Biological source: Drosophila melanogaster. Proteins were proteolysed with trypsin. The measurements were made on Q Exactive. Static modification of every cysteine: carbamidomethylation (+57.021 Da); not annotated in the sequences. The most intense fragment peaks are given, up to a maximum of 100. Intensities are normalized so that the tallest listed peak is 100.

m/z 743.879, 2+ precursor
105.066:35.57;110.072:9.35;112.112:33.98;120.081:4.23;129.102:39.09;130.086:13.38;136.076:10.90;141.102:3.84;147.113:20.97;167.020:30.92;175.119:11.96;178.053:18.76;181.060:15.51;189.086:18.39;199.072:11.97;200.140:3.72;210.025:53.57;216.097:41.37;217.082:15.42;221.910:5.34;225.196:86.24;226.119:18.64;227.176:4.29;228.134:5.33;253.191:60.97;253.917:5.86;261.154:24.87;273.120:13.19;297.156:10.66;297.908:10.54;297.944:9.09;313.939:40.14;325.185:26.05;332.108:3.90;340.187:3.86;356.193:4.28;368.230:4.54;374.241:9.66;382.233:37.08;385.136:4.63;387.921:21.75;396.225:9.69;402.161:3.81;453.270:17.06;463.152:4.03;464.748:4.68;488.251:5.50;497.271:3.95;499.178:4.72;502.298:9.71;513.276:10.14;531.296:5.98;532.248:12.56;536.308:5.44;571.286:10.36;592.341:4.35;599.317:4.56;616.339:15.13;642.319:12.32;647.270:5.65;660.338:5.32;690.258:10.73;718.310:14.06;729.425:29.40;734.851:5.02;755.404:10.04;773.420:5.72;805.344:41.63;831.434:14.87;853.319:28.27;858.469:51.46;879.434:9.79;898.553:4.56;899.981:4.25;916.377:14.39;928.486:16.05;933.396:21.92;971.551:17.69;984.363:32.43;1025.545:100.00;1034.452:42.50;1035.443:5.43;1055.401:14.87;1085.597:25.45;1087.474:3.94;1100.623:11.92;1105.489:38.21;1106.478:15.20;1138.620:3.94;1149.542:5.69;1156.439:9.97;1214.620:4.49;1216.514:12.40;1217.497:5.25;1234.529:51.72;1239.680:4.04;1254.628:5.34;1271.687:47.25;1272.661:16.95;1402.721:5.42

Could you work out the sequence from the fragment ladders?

The precursor m/z of 743.879 at charge 2+ translates to a neutral mass of 1485.743 Da.

y series, read from the C-terminus, starting from water plus a proton (19.018):
y1 147.113: +128.095 = K
y2 261.154: +114.041 = N
y3 374.241: +113.087 = L/I
y4 502.298: +128.057 = Q
y5 616.339: +114.041 = N
y6 729.425: +113.086 = L/I
y7 858.469: +129.044 = E
y8 971.551: +113.082 = L/I
y9 1085.597: +114.046 = N
The gap from the last y ion to the whole peptide (MH+) is 401.15, which corresponds to a stretch of undetermined residues

b series read N-terminus first; origin at a proton (1.007):
b2 216.097: +215.090 = a gap, perhaps N + T, or Q + S
b3 273.120: +57.023 = G
b4 402.161: +129.041 = E

Reading, N- to C-terminus: <gap 215.090>GENLELNQLNK (unresolved stretches are given as masses). Mass does not tell L from I, so L stands for either.

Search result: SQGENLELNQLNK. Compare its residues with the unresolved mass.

215.090 = SQ (calculated 215.091)
Total: 1485.742 Da calculated, 1485.743 Da from the precursor.

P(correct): 0.99
Ion assignments: 147.113 -> y1, 261.154 -> y2, 374.241 -> y3, 502.298 -> y4, 616.339 -> y5, 729.425 -> y6, 858.469 -> y7, 971.551 -> y8, 1085.597 -> y9, 216.097 -> b2, 273.120 -> b3, 402.161 -> b4, 129.102 -> y1-H2O, 130.086 -> y1-NH3, 599.317 -> y5-NH3, 1254.628 -> y11-NH3, 199.072 -> b2-NH3, 385.136 -> b4-NH3, 499.178 -> b5-NH3